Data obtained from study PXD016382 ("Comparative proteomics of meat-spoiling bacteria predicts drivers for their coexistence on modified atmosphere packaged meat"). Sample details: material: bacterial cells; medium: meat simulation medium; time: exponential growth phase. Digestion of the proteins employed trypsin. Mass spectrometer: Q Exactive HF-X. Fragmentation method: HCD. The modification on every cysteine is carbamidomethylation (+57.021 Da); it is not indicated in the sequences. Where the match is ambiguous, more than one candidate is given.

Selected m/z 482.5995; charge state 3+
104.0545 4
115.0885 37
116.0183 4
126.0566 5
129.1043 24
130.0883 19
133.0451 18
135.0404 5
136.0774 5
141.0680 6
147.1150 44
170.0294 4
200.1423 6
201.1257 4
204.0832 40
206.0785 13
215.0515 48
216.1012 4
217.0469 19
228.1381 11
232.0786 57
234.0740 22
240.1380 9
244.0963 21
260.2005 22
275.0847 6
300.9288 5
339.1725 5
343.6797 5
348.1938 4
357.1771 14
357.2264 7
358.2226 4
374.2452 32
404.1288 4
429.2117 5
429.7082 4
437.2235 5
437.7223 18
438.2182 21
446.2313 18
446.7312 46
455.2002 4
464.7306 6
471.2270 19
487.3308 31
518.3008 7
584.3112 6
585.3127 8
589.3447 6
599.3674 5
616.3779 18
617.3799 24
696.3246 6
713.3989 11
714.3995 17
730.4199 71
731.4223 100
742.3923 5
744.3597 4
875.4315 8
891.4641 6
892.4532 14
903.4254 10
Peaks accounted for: y1 at 147.1150, y4 at 348.1938, y6 at 518.3008, b6 at 744.3597, y1-NH3 at 130.0883, b2-NH3 at 240.1380, a3 at 357.2264
Likeliest peptide: KQQEETLAGLGSGK, 90%
Elemental formula: C60H104N18O23
Precursor mass error: +16.9 ppm
Cleavages seen: 4 of 13
From protein: Transcription-repair-coupling factor (mfd, A0A2X0SDE7)
Residues: 714-727
Measured neutral mass: 1444.777 Da
Order taken from the database: K1-T6, L7-A8, G9-L10, G11-G13